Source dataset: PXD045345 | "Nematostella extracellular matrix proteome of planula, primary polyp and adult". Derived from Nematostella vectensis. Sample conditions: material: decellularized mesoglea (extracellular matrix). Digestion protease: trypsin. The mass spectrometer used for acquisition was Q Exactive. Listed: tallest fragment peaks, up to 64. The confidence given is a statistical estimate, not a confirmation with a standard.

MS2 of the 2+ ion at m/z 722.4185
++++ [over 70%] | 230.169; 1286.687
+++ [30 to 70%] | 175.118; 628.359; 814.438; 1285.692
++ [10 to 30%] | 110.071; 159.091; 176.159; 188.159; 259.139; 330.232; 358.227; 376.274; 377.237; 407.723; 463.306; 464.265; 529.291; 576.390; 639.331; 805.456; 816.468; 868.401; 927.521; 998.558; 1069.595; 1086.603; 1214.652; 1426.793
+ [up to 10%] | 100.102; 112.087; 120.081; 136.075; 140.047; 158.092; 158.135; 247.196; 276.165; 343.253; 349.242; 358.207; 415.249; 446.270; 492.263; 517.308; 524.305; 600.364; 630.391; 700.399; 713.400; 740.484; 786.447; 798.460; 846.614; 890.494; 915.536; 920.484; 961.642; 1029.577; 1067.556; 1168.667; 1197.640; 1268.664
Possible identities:
* (tmt)-QGNVWIAAVTR - 0.99
Molecular formula: C62[13C]4H107N18[15N]O17; Precursor error: +1.9 ppm; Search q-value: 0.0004; From protein: MHD domain-containing protein (NEMVEDRAFT_v1g102934, A7S370); Location: 60-70; Protein's organism: Nematostella vectensis; Neutral mass: 1442.822 Da; Residues whose order the peaks leave open: none
Marked peaks: 230.169 is whole tag | 175.118 is y1 | 814.438 is b5 | 628.359 is b4 | 1086.603 is y10 | 998.558 is b7 | 358.227 is b1 | 529.291 is b3 | 1069.595 is b8 | 330.232 is a1 | 159.091 is Imm-W | 927.521 is b6 | 259.139 is y2-17 | 816.468 is y7 | 600.364 is a4 | 517.308 is y5 | 158.092 is y1-17 | 915.536 is y8 | 112.087 is Imm-R-17 | 415.249 is b2 | 1168.667 is b9 | 630.391 is y6 | 276.165 is y2 | 446.270 is y4 | 1029.577 is y9 | 358.207 is y3-17 | 786.447 is a5 | 798.460 is y7-18